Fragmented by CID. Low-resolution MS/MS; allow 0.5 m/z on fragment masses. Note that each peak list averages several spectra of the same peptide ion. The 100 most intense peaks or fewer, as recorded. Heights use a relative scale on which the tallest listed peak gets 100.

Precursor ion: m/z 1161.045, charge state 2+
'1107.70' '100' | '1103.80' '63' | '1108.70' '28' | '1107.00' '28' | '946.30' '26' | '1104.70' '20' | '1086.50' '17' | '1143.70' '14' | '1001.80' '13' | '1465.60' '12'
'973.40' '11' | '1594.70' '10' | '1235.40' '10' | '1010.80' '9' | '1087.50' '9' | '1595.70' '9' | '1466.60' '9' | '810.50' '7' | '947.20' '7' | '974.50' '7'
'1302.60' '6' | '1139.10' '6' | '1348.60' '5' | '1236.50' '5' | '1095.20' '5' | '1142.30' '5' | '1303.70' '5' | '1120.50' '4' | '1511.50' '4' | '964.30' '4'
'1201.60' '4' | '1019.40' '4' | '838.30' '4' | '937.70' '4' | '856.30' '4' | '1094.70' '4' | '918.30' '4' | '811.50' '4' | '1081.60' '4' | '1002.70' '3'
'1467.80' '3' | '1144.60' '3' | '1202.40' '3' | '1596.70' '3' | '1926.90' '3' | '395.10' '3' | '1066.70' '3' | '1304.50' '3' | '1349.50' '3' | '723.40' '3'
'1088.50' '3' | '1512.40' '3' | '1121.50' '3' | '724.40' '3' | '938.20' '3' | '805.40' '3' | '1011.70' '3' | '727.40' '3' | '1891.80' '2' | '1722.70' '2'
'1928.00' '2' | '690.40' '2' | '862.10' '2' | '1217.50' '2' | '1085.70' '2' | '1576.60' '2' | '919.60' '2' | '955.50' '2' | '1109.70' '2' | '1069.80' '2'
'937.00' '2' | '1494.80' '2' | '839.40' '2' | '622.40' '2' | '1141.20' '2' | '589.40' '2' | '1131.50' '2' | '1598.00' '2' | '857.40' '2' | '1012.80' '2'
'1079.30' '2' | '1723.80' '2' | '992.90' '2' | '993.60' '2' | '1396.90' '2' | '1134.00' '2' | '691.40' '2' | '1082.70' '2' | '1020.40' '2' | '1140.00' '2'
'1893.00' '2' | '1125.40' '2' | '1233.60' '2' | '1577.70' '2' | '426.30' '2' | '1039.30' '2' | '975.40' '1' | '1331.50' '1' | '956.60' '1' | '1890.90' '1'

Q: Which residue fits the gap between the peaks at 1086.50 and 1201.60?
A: The spacing of 115.10 matches aspartate (D), whose residue mass is 115.03.

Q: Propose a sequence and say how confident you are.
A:
- DGEEPAKEYTDIYSTNIFTK 99%

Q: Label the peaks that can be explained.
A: y19++ (1103.80) | y16++ (946.30) | y9+ (1086.50) | y12+ (1465.60) | y8+ (973.40) | y13+ (1594.70) | b11+ (1235.40) | y17++ (1010.80) | y9+ 13C (1087.50) | y13+ 13C (1595.70) | y12+ 13C (1466.60) | y7+ (810.50) | y8+ 13C (974.50) | y11+ (1302.60) | b12+ (1348.60) | b11+ 13C (1236.50) | y11+ 13C (1303.70) | b10+ (1120.50) | b13+ (1511.50) | y10+ (1201.60) | b9+ (1019.40) | b8-H2O+ (838.30) | b8+ (856.30) | y7+ 13C (811.50) | y10+ 13C (1202.40) | b17+ (1926.90) | y3+ (395.10) | b12+ 13C (1349.50) | y6+ (723.40) | b13+ 13C (1512.40) | b10+ 13C (1121.50) | b7+ (727.40) | y14+ (1722.70) | b17+ 13C (1928.00) | y14++ (862.10) | b11-H2O+ (1217.50) | b8+ 13C (857.40) | y14+ 13C (1723.80) | b9+ 13C (1020.40)